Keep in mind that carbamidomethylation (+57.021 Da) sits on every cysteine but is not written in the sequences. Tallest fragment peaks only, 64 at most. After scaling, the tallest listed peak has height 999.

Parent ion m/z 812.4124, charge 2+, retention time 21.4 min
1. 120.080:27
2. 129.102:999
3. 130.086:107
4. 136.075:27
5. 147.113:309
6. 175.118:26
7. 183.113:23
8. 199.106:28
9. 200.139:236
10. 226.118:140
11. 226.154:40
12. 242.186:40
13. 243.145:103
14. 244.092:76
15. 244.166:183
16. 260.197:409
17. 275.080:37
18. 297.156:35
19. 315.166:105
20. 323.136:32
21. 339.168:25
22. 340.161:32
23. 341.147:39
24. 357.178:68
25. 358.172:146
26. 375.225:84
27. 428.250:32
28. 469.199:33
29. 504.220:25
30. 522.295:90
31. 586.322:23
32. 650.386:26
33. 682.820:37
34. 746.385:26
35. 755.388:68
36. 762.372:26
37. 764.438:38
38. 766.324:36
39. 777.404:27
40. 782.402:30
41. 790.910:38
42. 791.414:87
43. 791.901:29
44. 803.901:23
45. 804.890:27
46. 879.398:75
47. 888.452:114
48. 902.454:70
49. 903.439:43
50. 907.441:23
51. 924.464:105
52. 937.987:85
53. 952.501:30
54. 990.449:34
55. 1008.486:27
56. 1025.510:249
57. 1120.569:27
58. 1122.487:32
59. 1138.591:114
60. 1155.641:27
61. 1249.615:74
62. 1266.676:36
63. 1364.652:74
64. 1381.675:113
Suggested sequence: [Carbamyl]-AKDQLTCNKFDLK
Estimated confidence: 99%
Calculated monoisotopic mass: 1622.8086 Da
Protein match: Complement C3 (C3, P01024)
Fragment matches:
y1: 147.11
y2: 260.20
y3: 375.23
y4: 522.30
y5: 650.39
y6: 764.44
y7: 924.46
y8: 1025.51
y9: 1138.59
y10: 1266.68
y11: 1381.68
y12++: 755.39
b2: 243.15
b3: 358.17
b10: 1249.62
b11: 1364.65
b11++: 682.82
y1-H2O: 129.10
y1-NH3: 130.09
y2-H2O: 242.19
y7-NH3: 907.44
y8-NH3: 1008.49
y9-H2O: 1120.57
y12-H2O++: 746.39
b2-NH3: 226.12
b3-H2O: 340.16
b3-NH3: 341.15
b4-NH3: 469.20
precursor-NH3++: 803.90
internal DQ: 244.09
internal CN: 275.08
internal DQL: 357.18
internal TCNK: 504.22
Imm-F: 120.08

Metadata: Sample organism: Homo sapiens. Sample details: material: lung tissue; clinical group: adjacent non-tumor lung; method: label-free LC-MS/MS, Q Exactive, basic reversed-phase fractionation; fraction: bRPLC fraction 02. enzyme=trypsin. Fragmentation was done with HCD.